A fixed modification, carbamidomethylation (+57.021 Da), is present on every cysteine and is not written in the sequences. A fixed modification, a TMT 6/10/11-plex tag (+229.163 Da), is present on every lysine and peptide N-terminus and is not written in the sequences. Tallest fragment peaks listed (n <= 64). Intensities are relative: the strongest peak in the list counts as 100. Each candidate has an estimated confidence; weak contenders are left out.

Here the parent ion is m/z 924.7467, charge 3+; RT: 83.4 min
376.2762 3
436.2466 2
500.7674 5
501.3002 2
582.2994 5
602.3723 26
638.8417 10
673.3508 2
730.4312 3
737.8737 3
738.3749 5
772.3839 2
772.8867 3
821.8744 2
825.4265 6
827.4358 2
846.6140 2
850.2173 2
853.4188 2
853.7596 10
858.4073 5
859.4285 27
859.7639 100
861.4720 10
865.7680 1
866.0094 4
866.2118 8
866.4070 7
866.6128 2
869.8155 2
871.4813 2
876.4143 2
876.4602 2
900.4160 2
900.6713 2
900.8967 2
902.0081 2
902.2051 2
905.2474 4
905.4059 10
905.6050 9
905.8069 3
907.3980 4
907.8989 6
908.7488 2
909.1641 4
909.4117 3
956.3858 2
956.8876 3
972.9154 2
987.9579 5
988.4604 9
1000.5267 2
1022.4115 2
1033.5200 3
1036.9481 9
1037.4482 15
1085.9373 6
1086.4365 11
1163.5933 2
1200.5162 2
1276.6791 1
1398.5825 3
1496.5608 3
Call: RDEQIEYIS(+79.97)ES(+79.97)GDMQPEK - 0.99
PTMs: phosphorylation on S9 and phosphorylation on S11; Share of listed intensity explained: 37%; Organism: Plasmodium falciparum; Observed mass: 2771.218 Da; Stretches of unproven order: R1-D2, E3-I5, S9-E10, G12-D13, P16-E17
Peak assignments: [(376.2762, "y1+"), (436.2466, "b5++"), (500.7674, "b6++"), (501.3002, "b2+"), (582.2994, "b7++"), (602.3723, "y3+"), (638.8417, "b8++"), (673.3508, "b9-H3PO4++"), (730.4312, "y4+"), (737.8737, "b10-H3PO4++"), (738.3749, "b10-H3PO4++ isotope"), (861.4720, "y5+"), (871.4813, "b5+"), (907.3980, "b13-H3PO4++"), (907.8989, "b13-H3PO4++ isotope"), (956.3858, "b13++"), (956.8876, "b13++ isotope"), (972.9154, "b14-H3PO4++"), (1000.5267, "b6+"), (1033.5200, "y7+"), (1036.9481, "b15-H3PO4++"), (1037.4482, "b15-H3PO4++ isotope"), (1085.9373, "b15++"), (1086.4365, "b15++ isotope"), (1163.5933, "b7+"), (1200.5162, "y8+"), (1276.6791, "b8+"), (1398.5825, "y10-H3PO4+"), (1496.5608, "y10+")]

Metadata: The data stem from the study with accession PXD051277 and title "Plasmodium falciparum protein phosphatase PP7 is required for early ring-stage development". This sample is of Plasmodium falciparum 3D7 origin. Sample details: strain: 3D7 DiCre PP7-HA:loxP; material: schizonts (saponin-lysed parasite pellet); medium: RPMI 1640 with Albumax II in human erythrocytes; extract: SMOAC phosphopeptide enrichment, basic reversed-phase fractionation; tmt channels: vehicle (DMSO) vs rapamycin-induced PP7 disruption, 5 each; fraction: fraction 4. Protein digestion was performed with trypsin. How were the spectra acquired? On Orbitrap Eclipse, using CID.